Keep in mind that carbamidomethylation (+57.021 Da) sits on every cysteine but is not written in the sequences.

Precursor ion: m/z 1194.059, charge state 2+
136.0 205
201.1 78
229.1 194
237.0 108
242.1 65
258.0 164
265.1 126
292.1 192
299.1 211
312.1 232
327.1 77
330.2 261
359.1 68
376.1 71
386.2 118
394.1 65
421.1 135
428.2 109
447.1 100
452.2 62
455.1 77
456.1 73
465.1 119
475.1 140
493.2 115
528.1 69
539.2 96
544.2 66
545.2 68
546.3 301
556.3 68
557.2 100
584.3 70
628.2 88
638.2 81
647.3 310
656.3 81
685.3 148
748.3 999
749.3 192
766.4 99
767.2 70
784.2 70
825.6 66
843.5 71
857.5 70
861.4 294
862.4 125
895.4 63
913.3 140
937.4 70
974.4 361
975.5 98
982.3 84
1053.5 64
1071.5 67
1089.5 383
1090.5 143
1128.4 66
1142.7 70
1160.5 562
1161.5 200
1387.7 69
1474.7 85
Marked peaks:
Imm-Y: 136.0
a2: 201.1
b2: 229.1
y2: 242.1
y3: 299.1
b3-H2O: 312.1
b3: 330.2
y4: 386.2
b4-H2O: 475.1
b4: 493.2
y5-H2O: 528.1
y5: 546.3
a5: 628.2
b5-H2O: 638.2
y6: 647.3
b5: 656.3
y7: 748.3
y7 iso1: 749.3
b6-H2O: 766.4
y8-H2O: 843.5
y17-H2O++: 857.5
y8: 861.4
y8 iso1: 862.4
b7-H2O: 895.4
b7: 913.3
y9: 974.4
y9 iso1: 975.5
b8-H2O: 982.3
b9-H2O: 1053.5
y10: 1089.5
y10 iso1: 1090.5
b10: 1128.4
y11-H2O: 1142.7
y11: 1160.5
y11 iso1: 1161.5
y14: 1387.7
y15: 1474.7
Hits:
1) VETYYQESAGVADLITTCSGGR[+10.0083], probability 99%
Mods: a heavy SILAC label on R22; Share of listed intensity explained: 73%; Bond coverage: 17 of 21; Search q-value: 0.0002; Organism: Saccharomyces cerevisiae; Measured neutral mass: 2386.103 Da; Residues whose order the peaks leave open: V1-E2, Q6-E7, A9-G10, G21-R22

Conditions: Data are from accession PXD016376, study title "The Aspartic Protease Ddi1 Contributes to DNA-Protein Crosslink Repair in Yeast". Organism of origin: Saccharomyces cerevisiae. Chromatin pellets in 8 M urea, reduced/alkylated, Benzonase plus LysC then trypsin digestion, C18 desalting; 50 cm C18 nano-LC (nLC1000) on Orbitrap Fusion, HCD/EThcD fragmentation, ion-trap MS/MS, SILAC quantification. The sample: material: chromatin fraction. The proteins had been digested by trypsin. Instrument: Orbitrap Fusion; fragmentation: HCD. Low-resolution MS/MS; allow 0.5 m/z on fragment masses.